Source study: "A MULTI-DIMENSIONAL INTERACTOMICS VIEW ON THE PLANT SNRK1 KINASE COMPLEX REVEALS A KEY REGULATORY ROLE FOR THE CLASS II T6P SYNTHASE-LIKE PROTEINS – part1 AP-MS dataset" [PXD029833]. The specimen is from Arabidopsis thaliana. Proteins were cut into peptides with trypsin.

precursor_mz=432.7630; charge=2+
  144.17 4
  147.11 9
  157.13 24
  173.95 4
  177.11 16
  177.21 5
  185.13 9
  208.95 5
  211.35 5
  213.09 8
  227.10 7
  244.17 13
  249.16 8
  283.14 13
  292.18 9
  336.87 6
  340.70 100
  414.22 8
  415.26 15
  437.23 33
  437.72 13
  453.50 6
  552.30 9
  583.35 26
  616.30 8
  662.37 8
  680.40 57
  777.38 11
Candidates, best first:
1. LAPPELPK (prob. 0.85)
Modifications: none
Backbone bonds with an ion: 4 of 7
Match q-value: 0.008
Marked peaks: 147.11 is y1; 157.13 is a2; 185.13 is b2; 227.10 is int PE; 244.17 is y2; 292.18 is y5++; 340.70 is y6++; 583.35 is y5; 680.40 is y6